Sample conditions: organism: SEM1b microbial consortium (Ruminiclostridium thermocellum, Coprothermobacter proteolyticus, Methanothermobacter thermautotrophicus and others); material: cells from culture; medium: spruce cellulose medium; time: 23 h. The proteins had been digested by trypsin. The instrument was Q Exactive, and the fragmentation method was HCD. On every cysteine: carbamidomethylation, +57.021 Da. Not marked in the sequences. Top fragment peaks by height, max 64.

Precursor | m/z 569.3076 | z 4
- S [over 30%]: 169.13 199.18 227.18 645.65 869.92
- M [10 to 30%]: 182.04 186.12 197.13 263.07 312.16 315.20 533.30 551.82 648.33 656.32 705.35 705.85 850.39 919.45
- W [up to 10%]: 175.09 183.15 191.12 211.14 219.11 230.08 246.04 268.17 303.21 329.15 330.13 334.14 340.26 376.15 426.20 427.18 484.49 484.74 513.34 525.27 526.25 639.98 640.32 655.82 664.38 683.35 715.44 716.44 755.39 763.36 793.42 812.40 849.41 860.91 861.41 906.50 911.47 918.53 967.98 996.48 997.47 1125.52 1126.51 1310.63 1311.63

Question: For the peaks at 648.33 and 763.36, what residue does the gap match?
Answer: Observed 115.03, residue mass 115.03, matched to asparagine (N) with deamidation.

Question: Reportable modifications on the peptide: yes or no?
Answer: Yes, it carries deamidation on N15.

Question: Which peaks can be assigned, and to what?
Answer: 303.21 = y2, 533.30 = y4, 648.33 = y5, 763.36 = y6, 850.39 = y7, 997.47 = y8, 1126.51 = y9, 1311.63 = y11, 656.32 = y11^2, 705.85 = y12^2, 755.39 = y13^2, 812.40 = y14^2, 869.92 = y15^2, 919.45 = y16^2, 967.98 = y17^2, 645.65 = y17^3, 484.49 = y17^4, 683.35 = y18^3, 227.18 = b2, 340.26 = b3, 860.91 = y15-18^2, 861.41 = y15-17^2, 199.18 = a2, 169.13 = internal-PV-28, 183.15 = internal-LP-28, 186.12 = internal-GK, 197.13 = internal-PV, 211.14 = internal-LP, 230.08 = internal-DN, 312.16 = internal-PVD, 329.15 = internal-VDN, 426.20 = internal-PVDN, 525.27 = internal-PVDNV, 484.74 = y17^4 iso1

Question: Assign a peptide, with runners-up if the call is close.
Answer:
- LLLPVDNVVGKEFSN[Deamidated]DTERK (prob. 95%)